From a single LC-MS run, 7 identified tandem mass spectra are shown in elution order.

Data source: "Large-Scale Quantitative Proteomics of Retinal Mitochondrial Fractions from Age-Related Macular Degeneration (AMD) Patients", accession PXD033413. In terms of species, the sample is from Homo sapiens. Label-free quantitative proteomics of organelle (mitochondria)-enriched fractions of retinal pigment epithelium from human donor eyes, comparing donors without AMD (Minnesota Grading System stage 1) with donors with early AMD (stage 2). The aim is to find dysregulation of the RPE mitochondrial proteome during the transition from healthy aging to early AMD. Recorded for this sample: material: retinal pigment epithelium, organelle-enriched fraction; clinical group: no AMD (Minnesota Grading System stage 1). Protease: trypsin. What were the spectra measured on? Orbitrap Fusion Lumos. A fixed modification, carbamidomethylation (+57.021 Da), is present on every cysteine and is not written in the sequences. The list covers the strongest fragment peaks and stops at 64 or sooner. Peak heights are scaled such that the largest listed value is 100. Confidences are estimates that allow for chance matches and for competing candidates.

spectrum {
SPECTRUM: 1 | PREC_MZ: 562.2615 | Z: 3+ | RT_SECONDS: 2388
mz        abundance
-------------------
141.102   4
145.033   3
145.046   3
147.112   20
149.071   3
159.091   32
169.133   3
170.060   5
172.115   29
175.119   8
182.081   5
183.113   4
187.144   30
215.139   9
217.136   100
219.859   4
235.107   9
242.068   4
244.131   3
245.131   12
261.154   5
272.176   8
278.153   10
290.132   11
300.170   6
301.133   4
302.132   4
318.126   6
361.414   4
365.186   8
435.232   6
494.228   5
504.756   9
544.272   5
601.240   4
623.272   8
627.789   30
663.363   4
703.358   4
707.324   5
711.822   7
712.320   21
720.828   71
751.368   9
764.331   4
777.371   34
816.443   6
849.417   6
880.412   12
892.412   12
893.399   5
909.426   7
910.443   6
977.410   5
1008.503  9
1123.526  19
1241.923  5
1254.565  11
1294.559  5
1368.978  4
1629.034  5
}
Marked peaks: 147.112 = y1 | 159.091 = immonium W | 217.136 = a2 | 244.131 = internal-DK | 245.131 = b2 | 272.176 = internal-LW-CO | 278.153 = y2 | 290.132 = internal-WM-CO | 300.170 = internal-LW | 318.126 = internal-WM | 365.186 = y3 | 494.228 = y4 | 504.756 = y8++ | 623.272 = y5 | 627.789 = y10++ | 711.822 = y11-H2O++ | 712.320 = y11-NH3++ | 720.828 = y11++ | 751.368 = y6 | 777.371 = y12++ | 880.412 = y7 | 1008.503 = y8 | 1123.526 = y9 | 1254.565 = y10
Candidate peptides:
#1 MLWMDKEKEESMK - 0.99
Monoisotopic mass: 1683.7670 Da; Bonds covered: 12 of 12

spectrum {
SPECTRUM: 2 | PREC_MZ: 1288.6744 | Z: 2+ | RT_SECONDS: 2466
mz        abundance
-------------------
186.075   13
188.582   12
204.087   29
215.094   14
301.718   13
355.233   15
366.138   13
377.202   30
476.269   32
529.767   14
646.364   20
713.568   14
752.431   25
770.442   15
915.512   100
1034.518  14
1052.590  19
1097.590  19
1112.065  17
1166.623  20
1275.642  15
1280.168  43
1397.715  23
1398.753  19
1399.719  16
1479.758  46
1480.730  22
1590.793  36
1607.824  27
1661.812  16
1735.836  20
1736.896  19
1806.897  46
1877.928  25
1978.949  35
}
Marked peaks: 355.233 = b3 | 377.202 = y3 | 476.269 = y4 | 752.431 = b8-H2O | 770.442 = b8 | 915.512 = y9 | 1052.590 = y10 | 1097.590 = b11 | 1166.623 = y11 | 1280.168 = p-NH3++ | 1479.758 = y15 | 1590.793 = y16-NH3 | 1607.824 = y16 | 1661.812 = b17 | 1806.897 = y18 | 1877.928 = y19
Candidate peptides:
#1 LLQTAATAAQQGGQANHPTAAVVTEK - 0.90
Monoisotopic mass: 2575.3354 Da; Bonds covered: 10 of 25

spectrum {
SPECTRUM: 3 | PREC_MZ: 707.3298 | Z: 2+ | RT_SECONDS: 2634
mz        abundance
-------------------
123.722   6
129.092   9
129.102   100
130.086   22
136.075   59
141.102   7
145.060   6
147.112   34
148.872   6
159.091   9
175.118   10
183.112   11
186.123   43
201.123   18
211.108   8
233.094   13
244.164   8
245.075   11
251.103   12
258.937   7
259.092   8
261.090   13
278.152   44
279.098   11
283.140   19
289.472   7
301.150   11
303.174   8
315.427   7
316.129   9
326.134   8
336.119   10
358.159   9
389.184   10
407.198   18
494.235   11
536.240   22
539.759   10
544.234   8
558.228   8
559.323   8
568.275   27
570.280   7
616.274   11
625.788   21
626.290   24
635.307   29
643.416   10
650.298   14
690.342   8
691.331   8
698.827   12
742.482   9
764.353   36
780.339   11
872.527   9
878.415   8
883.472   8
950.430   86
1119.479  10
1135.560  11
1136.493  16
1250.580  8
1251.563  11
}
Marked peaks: 129.102 = y1-H2O | 130.086 = y1-NH3 | 147.112 = y1 | 278.152 = y2 | 389.184 = y3-H2O | 407.198 = y3 | 536.240 = y4 | 698.827 = p-NH3++ | 878.415 = b7 | 1119.479 = b9-NH3 | 1136.493 = b9
Candidate peptides:
#1 KEEESKFEEMK - 0.90
Monoisotopic mass: 1412.6493 Da; Bonds covered: 4 of 10

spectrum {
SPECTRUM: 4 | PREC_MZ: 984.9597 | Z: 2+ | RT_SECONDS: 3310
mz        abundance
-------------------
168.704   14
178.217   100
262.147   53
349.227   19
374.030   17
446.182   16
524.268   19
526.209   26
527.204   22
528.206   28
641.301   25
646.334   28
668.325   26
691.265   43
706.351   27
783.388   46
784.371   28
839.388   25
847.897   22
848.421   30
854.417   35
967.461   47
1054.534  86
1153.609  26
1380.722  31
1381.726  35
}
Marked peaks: 646.334 = y5 | 783.388 = y6 | 854.417 = y7 | 1054.534 = y9 | 1153.609 = y10 | 1380.722 = y13 | 1381.726 = y13 isotope
Candidate peptides:
#1 CGGPGCGGLVTVAHNAWQK - 0.90
Monoisotopic mass: 1967.9094 Da; Bonds covered: 6 of 18

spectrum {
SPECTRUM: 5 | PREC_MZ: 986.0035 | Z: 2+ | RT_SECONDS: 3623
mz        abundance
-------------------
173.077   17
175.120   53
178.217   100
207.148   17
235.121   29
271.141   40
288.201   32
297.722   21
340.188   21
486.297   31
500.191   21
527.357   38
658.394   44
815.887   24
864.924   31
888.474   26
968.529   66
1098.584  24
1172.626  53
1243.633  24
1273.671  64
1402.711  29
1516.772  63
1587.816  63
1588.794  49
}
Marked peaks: 175.120 = y1 | 271.141 = b3 | 888.474 = y8 | 1098.584 = y10-NH3 | 1172.626 = y11 | 1273.671 = y12 | 1402.711 = y13 | 1516.772 = y14 | 1587.816 = y15
Candidate peptides:
#1 AAQIANETGNLAASYHLAR - 0.90
Monoisotopic mass: 1969.9970 Da; Bonds covered: 8 of 18

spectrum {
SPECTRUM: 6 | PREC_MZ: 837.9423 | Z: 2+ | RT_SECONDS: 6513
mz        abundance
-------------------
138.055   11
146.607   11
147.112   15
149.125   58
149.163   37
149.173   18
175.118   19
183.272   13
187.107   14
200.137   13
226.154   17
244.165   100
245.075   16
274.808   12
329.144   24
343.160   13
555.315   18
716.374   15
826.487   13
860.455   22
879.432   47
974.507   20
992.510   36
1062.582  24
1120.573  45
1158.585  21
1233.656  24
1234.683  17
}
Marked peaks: 175.118 = y1 | 187.107 = a2 | 329.144 = b3 | 343.160 = internal-DNL | 555.315 = b5 | 879.432 = y8 | 974.507 = y9-H2O | 992.510 = y9 | 1120.573 = y10 | 1233.656 = y11
Candidate peptides:
#1 VDNLLQLGFTAQEAR - 0.90
Monoisotopic mass: 1673.8737 Da; Bonds covered: 6 of 14

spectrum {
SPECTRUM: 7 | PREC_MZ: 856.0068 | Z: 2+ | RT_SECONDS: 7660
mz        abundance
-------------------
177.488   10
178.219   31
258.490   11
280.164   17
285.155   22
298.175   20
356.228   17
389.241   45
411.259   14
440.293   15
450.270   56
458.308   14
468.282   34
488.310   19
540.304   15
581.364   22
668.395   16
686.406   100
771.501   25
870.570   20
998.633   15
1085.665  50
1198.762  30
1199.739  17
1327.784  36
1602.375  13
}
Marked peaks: 285.155 = b3 | 440.293 = y4-H2O | 458.308 = y4 | 771.501 = y7 | 870.570 = y8 | 998.633 = y9 | 1085.665 = y10 | 1198.762 = y11 | 1327.784 = y12
Candidate peptides:
#1 IGNVEISQVTIVGIIR - 0.99
Monoisotopic mass: 1710.0040 Da; Bonds covered: 8 of 15